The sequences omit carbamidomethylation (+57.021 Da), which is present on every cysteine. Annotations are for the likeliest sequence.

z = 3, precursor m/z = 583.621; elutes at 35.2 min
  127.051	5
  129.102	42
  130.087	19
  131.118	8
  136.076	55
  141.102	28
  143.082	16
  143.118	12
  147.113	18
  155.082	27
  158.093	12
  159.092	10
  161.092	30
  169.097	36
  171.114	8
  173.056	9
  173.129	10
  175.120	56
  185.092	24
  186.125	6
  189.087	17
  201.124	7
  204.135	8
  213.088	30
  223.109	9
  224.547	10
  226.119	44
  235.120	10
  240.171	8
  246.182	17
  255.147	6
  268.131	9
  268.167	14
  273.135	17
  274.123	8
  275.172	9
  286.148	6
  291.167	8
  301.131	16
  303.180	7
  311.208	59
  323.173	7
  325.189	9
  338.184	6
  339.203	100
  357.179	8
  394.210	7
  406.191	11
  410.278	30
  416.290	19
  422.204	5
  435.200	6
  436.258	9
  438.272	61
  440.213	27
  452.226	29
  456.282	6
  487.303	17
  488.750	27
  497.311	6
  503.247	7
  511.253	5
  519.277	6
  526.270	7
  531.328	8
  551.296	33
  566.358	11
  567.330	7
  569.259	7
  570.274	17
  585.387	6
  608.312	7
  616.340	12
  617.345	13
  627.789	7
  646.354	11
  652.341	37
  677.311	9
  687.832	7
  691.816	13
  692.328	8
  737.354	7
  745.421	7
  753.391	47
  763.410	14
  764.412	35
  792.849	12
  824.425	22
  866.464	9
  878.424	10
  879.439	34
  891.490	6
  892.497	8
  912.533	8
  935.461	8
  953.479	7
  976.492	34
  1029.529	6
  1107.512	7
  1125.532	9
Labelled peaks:
* 175.120 = y1 +R
* 338.184 = y2 +Y
* 452.226 = y3 +N
* 551.296 = y4 +V
* 652.341 = y5 +T
* 753.391 = y6 +T
* 824.425 = y7 +A
* 953.479 = y8 +E
* 1125.532 = y10 +GD
* 189.087 = b2 +TS
* 357.179 = b4 +PA
* 511.253 = b6 +PG
* 158.093 = y1-NH3
* 435.200 = y3-NH3
* 935.461 = y8-H2O
* 1107.512 = y10-H2O
* 687.832 = y13-H2O^2+
* 268.131 = b3-H2O
* 161.092 = a2
* 226.119 = int(APG)
* 268.167 = int(PGI)
* 323.173 = int(PAPG)
* 325.189 = int(PGIG)
* 339.203 = int(APGI)
* 436.258 = int(PAPGI)
* 440.213 = int(PGIGD)
* 569.259 = int(PGIGDE)
* 136.076 = imm Y
Sequence: TSPAPGIGDEATTVNYR
Estimated confidence: 0.99
Mods: none
Formula: C74H117N21O28
Theoretical neutral mass: 1747.8377 Da
Bonds covered: 12 of 16
Observed mass: 1747.841 Da
Order not shown by the fragments: T1-S2, P3-A4, P5-G6, G8-D9

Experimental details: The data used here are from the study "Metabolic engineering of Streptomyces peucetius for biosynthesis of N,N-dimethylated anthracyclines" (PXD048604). Source species: Streptomyces peucetius subsp. caesius. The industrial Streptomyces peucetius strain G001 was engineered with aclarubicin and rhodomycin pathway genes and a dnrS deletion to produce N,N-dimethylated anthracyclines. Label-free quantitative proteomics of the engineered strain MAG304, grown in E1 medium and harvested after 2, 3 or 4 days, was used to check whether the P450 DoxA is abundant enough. Cleaved with trypsin. Instrument used: Q Exactive HF. Fragmentation used: HCD.